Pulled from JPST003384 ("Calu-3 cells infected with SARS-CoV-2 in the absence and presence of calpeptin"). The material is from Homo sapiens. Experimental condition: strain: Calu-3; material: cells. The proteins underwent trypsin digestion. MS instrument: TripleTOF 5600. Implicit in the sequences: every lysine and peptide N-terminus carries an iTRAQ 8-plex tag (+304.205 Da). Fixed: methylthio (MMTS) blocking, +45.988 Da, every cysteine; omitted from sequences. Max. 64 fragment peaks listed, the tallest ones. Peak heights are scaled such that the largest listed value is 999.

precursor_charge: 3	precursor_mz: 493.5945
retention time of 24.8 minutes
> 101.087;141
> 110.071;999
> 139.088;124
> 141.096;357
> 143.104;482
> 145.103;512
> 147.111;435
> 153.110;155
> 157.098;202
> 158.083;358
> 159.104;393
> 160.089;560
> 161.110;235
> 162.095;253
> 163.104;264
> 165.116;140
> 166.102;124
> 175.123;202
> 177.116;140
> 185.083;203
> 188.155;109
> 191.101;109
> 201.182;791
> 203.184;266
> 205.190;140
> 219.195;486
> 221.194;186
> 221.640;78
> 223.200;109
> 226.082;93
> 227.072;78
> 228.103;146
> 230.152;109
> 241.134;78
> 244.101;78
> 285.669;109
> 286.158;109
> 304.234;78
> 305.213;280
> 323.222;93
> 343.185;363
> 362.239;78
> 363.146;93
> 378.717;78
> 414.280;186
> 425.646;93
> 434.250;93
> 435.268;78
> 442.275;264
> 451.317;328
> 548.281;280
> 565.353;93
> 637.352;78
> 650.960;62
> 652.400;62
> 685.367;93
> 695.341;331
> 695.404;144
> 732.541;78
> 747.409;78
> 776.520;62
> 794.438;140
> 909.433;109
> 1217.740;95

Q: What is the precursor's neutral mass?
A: Subtract 1.00728 from the m/z and multiply the result by 3: 1477.762 Da.

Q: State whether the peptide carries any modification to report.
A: No modification to report.

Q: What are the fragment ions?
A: 110.071 is imm H | 221.640 is b1(2+) | 285.669 is b2(2+) | 305.213 is whole tag | 343.185 is b3(2+) | 414.280 is a1 | 442.275 is b1 | 548.281 is y5 | 685.367 is b3 | 695.341 is y6 | 909.433 is y8

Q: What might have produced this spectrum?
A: HQDVFSSAQR, very likely

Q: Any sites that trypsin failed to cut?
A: No site was missed.

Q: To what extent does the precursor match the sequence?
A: With a calculated m/z of 493.5933, the error comes to +2.4 ppm.